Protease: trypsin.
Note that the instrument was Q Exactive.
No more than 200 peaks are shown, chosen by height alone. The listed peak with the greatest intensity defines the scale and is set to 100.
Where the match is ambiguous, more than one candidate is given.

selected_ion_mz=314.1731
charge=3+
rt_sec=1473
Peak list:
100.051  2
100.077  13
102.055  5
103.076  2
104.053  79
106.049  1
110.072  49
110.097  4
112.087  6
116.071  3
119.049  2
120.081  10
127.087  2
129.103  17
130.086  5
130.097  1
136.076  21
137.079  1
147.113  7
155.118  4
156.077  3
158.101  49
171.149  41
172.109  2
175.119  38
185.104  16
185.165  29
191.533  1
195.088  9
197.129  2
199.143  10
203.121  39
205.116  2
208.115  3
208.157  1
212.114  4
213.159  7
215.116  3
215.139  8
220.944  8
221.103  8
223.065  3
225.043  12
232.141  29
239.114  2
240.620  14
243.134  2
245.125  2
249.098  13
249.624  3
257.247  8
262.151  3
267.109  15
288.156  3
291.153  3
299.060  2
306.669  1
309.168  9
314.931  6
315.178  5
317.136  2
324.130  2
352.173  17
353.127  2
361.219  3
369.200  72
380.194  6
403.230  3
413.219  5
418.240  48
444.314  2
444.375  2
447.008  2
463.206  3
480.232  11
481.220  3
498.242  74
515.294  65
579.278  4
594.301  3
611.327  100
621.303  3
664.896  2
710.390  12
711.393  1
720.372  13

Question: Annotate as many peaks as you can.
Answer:
mz,ion
102.055,imm E
104.053,imm M
110.072,imm H
112.087,imm R-17
171.149,internal VV-28
175.119,y1
185.104,y3^2
185.165,internal VL-28
195.088,internal HG
199.143,internal VV
203.121,a2
213.159,internal VL
215.116,y2-17
215.139,internal LE-28
232.141,y2
239.114,internal EH-28
240.620,y4-18^2
243.134,internal LE
249.098,internal EH-18
249.624,y4^2
267.109,internal EH
324.130,internal EHG
352.173,y3-17
369.200,y3
380.194,internal LEH
480.232,y4-18
481.220,y4-17
498.242,y4
594.301,y5-17
611.327,y5
710.390,y6
711.393,y6 iso1

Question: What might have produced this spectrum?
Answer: MVVLEHGR
P(correct): 99%
Also possible: none found

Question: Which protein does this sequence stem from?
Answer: Uncharacterized ABC transporter ATP-binding protein YvrO (yvrO, A0A0B7GVA6, Treponema phagedenis), residues 205 to 212 (not unique: other genes encoding it, 1).

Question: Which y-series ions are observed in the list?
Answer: y1, y2, y3, y4, y5 and y6.

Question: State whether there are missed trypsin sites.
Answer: Zero missed sites.